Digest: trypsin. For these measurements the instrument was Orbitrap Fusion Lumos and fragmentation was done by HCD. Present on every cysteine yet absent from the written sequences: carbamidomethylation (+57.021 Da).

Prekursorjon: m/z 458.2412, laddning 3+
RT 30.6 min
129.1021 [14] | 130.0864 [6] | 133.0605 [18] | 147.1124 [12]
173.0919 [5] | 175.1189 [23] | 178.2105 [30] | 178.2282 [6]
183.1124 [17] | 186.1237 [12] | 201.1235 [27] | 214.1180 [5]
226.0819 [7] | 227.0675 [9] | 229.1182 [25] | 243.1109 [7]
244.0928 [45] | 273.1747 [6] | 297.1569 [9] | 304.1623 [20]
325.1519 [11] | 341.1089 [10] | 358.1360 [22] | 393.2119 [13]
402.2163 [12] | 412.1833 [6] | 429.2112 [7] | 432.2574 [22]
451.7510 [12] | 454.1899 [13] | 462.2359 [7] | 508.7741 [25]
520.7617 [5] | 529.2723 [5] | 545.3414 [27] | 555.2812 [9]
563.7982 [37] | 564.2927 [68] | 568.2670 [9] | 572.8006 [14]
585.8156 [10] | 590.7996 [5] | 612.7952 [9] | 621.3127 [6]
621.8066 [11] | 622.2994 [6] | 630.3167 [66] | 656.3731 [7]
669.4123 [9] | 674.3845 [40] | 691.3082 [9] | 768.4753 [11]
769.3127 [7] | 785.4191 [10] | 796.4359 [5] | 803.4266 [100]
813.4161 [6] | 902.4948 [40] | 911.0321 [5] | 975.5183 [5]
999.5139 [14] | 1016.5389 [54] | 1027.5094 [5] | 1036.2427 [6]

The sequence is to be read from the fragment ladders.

Since the precursor at m/z 458.2412 has charge 3+, its neutral mass is 1371.702 Da.

From a start of water plus a proton (19.018), the y ions read from the C-terminal end:
y1 175.1189: +156.1011 = R
y2 304.1623: +129.0434 = E
y3 432.2574: +128.0951 = K
y4 545.3414: +113.0840 = L/I
y5 674.3845: +129.0431 = E
y6 803.4266: +129.0421 = E
y7 902.4948: +99.0682 = V
y8 1016.5389: +114.0441 = N
Intact peptide (MH+) less the final y ion: 356.17 = residues left unassigned

These steps get as far as {356.17}NVEELKER, leaving the gaps open. L = Leu or Ile.

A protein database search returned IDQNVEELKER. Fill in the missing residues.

IDQ accounts for the 356.17 gap (calc. 356.170).
The whole peptide comes to 1371.699 Da, against 1371.702 measured.

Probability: 99%
Peak labels: 175.12 = y1; 186.12 = internal NV-28; 201.12 = a2; 214.12 = internal NV; 229.12 = b2; 243.11 = internal QN; 244.09 = internal DQ; 273.17 = y4^2+; 304.16 = y2; 358.14 = internal DQN; 393.21 = y6-18^2+; 402.22 = y6^2+; 432.26 = y3; 451.75 = y7^2+; 454.19 = b4-17; 508.77 = y8^2+; 545.34 = y4; 563.80 = y9-18^2+; 564.29 = y9-17^2+; 572.80 = y9^2+; 590.80 = b10-18^2+; 621.31 = y10-18^2+; 621.81 = y10-17^2+; 630.32 = y10^2+; 656.37 = y5-18; 674.38 = y5; 785.42 = y6-18; 803.43 = y6; 902.49 = y7; 999.51 = y8-17; 1016.54 = y8